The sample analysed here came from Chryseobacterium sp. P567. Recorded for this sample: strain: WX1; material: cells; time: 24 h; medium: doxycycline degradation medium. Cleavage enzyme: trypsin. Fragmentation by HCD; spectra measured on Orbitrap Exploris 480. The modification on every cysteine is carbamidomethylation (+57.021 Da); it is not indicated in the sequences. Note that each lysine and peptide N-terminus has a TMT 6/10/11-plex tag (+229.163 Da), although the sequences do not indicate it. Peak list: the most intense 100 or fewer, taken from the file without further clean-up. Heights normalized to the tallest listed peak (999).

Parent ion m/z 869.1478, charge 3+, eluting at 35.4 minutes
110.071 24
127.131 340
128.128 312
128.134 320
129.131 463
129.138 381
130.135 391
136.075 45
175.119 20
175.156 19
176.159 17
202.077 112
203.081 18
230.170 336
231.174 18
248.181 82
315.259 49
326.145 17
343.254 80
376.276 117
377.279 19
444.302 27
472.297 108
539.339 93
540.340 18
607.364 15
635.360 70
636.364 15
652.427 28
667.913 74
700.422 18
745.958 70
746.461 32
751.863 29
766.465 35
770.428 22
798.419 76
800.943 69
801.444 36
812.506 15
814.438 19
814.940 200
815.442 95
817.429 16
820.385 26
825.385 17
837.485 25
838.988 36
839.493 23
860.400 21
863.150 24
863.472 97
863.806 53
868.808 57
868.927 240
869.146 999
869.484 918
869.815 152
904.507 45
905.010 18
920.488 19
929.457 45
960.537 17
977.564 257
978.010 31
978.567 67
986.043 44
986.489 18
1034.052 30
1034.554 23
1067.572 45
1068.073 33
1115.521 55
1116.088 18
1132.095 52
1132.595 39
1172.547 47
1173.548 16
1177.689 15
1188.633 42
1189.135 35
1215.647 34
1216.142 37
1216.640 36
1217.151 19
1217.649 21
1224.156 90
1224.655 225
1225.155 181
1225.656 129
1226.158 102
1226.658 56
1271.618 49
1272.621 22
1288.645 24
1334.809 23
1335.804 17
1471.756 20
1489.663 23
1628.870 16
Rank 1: LEYYMGEGVKPNNIYK [confident]
Theoretical neutral mass: 2604.4230 Da
Intensity explained: 77%
Cleavages seen: 15 of 15
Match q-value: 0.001
Measured neutral mass: 2604.422 Da
Order taken from the database: none
Ions assigned:
reporter: 127.131
reporter: 128.128
reporter: 128.134
reporter: 129.131
reporter: 129.138
reporter: 130.135
immonium Y: 136.075
whole tag: 230.170
whole tag M+1: 231.174
a1: 315.259
internal PNN: 326.145
b1: 343.254
y1: 376.276
y1 M+1: 377.279
a2: 444.302
b2: 472.297
y2: 539.339
y2 M+1: 540.340
a3: 607.364
b3: 635.360
b3 M+1: 636.364
y3: 652.427
y7++: 667.913
y9++: 745.958
y9++ M+1: 746.461
y4: 766.465
a4: 770.428
b4: 798.419
b10++: 814.940
b10++ M+1: 815.442
y11++: 838.988
y11++ M+1: 839.493
precursor-H2O+++: 863.150
b11++: 863.472
precursor+++: 869.146
precursor+++ M+1: 869.484
precursor+++ M+2: 869.815
y12++: 904.507
y12++ M+1: 905.010
b12++: 920.488
b5: 929.457
y6-NH3: 960.537
y6: 977.564
y6 M+1: 978.567
y13++: 986.043
b6: 986.489
b14++: 1034.052
b14++ M+1: 1034.554
y14++: 1067.572
y14++ M+1: 1068.073
b7: 1115.521
y15++: 1132.095
y15++ M+1: 1132.595
b8: 1172.547
b8 M+1: 1173.548
b9: 1271.618
b9 M+1: 1272.621
y7: 1334.809
y7 M+1: 1335.804
b10: 1628.870